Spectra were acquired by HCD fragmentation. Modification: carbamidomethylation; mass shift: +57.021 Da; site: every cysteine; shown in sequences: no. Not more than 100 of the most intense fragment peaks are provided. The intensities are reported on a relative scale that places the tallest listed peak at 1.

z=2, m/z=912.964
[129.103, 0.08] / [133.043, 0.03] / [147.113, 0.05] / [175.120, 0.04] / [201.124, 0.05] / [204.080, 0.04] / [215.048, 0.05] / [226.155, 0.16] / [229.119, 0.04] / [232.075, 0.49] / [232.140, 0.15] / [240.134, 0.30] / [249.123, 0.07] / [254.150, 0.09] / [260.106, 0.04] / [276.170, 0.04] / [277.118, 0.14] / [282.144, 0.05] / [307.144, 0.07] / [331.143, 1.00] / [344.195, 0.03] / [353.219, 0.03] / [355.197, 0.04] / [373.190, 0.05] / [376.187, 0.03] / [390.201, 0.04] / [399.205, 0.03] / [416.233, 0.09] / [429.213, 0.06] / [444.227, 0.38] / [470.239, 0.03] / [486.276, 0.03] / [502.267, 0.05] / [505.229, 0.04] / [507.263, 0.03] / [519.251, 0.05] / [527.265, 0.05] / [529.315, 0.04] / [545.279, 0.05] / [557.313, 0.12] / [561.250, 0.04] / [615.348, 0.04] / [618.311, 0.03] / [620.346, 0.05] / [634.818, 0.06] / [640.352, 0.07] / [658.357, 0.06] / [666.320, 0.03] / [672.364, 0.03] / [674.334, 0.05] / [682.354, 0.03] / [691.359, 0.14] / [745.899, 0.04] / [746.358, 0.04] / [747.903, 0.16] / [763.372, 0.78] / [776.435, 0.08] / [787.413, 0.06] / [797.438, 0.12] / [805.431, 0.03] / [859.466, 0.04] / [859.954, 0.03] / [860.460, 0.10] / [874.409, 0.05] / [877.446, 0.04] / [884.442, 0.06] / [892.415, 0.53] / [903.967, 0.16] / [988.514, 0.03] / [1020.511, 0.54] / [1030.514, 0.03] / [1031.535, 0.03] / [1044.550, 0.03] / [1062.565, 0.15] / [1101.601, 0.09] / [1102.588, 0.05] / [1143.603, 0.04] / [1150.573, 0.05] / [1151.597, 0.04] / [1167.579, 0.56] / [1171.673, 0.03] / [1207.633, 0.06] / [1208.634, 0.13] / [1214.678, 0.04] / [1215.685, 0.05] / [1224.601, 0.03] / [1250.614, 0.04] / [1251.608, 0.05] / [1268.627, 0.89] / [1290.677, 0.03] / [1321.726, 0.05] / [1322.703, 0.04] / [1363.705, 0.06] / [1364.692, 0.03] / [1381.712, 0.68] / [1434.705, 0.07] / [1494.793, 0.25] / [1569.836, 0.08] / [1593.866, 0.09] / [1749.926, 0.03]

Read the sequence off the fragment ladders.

A neutral mass of 1823.913 Da follows from the precursor at m/z 912.964 with charge 2+.

Beginning at water plus a proton (19.018), read the y ions from the C-terminus:
y1 175.120: +156.102 = R
y2 232.140: +57.020 = G
y 519.251: +287.111 = a gap consistent with T + W
y 666.320: +147.069 = F
y 763.372: +97.052 = P
y 892.415: +129.043 = E
y 1020.511: +128.096 = K
y 1167.579: +147.068 = F
y 1268.627: +101.048 = T
y 1381.712: +113.085 = L/I
y 1494.793: +113.081 = L/I
y 1593.866: +99.073 = V
From the last y ion up to MH+: 231.05 = a gap consistent with A + C(+57.02)

The b ions, taken from the N-terminus, build up from a proton (1.007):
b2 232.075: +231.068 = a gap consistent with A + C(+57.02)
b3 331.143: +99.068 = V
b4 444.227: +113.084 = L/I
b5 557.313: +113.086 = L/I
b6 658.357: +101.044 = T
b7 805.431: +147.074 = F
b9 1062.565: +257.134 = a gap consistent with A + W, or E + K, or R + T
b 1363.705: +301.140 = unidentified residues

b 1363.705 plus y 519.251 differs from the neutral mass plus two protons by 57.03 = G
b 1363.705 plus y 232.140 differs from the neutral mass plus two protons by 230.08 = a gap consistent with E + T

From these steps alone: [231.068 Da]VLLTFKEPFG[230.08 Da]GR. L = Leu or Ile.

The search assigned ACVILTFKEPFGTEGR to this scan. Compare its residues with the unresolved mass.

AC(+57.02) accounts for the 231.068 gap (calc. 231.068).
TE accounts for the 230.08 gap (calc. 230.090).
Peptide mass: 1823.924 Da (calculated).

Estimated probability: 0.90
Assigned peaks:
m/z 133.043: immonium C(cam)
m/z 175.120: y1
m/z 204.080: a2
m/z 232.075: b2
m/z 232.140: y2
m/z 249.123: internal-TF
m/z 260.106: internal-CV
m/z 276.170: internal-FK
m/z 331.143: b3
m/z 355.197: internal-KEP
m/z 373.190: internal-CVI
m/z 416.233: a4
m/z 444.227: b4
m/z 486.276: internal-CVIL
m/z 502.267: internal-FKEP
m/z 519.251: y5
m/z 529.315: a5
m/z 557.313: b5
m/z 634.818: y11 2+
m/z 640.352: b6-H2O
m/z 658.357: b6
m/z 666.320: y6
m/z 682.354: b12 2+
m/z 691.359: y12 2+
m/z 747.903: y13 2+
m/z 763.372: y7
m/z 787.413: b7-H2O
m/z 797.438: y14 2+
m/z 805.431: b7
m/z 874.409: y8-H2O
m/z 877.446: y15 2+
m/z 892.415: y8
m/z 903.967: p-H2O 2+
m/z 1020.511: y9
m/z 1044.550: b9-H2O
m/z 1062.565: b9
m/z 1167.579: y10
m/z 1250.614: y11-H2O
m/z 1251.608: y11-NH3
m/z 1268.627: y11
m/z 1363.705: b12
m/z 1364.692: y12-NH3
m/z 1381.712: y12
m/z 1494.793: y13
m/z 1593.866: y14